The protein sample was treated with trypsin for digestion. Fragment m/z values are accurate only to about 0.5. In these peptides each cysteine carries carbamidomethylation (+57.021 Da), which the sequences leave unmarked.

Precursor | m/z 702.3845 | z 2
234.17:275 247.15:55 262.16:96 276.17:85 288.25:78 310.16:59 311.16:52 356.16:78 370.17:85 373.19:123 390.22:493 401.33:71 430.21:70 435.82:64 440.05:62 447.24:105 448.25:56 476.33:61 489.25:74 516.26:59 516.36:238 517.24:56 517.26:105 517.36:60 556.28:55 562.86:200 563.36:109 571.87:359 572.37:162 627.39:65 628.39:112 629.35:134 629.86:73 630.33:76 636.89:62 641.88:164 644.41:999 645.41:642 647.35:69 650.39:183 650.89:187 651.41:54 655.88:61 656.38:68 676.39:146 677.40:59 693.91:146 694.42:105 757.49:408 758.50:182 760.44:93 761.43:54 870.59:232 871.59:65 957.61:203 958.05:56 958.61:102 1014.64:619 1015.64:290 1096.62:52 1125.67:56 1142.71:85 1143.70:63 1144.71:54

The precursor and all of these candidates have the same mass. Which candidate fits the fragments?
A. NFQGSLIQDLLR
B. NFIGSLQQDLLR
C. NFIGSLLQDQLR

Best fit: A

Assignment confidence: very high, 99%
Peak annotations: a2 234.17, b2 262.16, y2 288.25, b3-NH3 373.19, b3 390.22, y3 401.33, b4-NH3 430.21, y7++ 435.82, b4 447.24, y4 516.36, y10-H2O++ 562.86, y10++ 571.87, y5-NH3 627.39, b6-H2O 629.35, y5 644.41, b6 647.35, y6 757.49, y6 M+1 758.50, b7 760.44, b7 M+1 761.43, y7 870.59, y8 957.61, y9 1014.64, y9 M+1 1015.64, y10-NH3 1125.67, y10 1142.71, y10 M+1 1143.70